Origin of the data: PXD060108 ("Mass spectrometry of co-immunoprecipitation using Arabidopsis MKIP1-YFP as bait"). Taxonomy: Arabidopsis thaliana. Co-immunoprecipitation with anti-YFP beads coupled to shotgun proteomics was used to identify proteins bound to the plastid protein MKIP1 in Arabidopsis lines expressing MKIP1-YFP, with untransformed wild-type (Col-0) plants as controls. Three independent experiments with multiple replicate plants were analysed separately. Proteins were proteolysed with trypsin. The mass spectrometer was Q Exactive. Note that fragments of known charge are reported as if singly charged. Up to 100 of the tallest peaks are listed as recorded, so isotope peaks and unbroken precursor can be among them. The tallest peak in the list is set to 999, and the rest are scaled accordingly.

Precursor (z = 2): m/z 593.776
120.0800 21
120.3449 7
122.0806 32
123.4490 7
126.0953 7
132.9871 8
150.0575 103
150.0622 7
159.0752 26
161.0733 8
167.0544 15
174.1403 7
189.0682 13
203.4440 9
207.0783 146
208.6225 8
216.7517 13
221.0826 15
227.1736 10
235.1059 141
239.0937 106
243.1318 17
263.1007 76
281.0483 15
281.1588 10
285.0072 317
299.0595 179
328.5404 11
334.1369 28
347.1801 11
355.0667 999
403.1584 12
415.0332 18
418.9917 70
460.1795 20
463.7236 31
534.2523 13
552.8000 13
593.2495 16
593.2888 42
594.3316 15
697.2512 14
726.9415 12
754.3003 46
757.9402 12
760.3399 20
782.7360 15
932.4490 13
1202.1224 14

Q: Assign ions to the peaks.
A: y(1) +M (150.0575), y(2) +G (207.0783), b(2) +DF (263.1007), b(3) +A (334.1369), b(7) (754.3003), y(2)-H2O (189.0682), b(4)-H2O (403.1584), b(5)-H2O (460.1795), a(2) (235.1059), imm F (120.0800)

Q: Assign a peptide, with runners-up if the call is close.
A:
- DFASGFELLGM (99%)

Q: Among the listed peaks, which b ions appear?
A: b2, b3 and b7.

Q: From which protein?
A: 1,4-alpha-glucan-branching enzyme 3, chloroplastic/amyloplastic (SBE3, D2WL32), residues 112 to 122; the same sequence is also encoded elsewhere (other genes: 3).

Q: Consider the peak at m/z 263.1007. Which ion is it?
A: Ion b(2) is the peak at m/z 263.1007: the first 2 residues (DF), charge 1+.

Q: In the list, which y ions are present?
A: y1 and y2.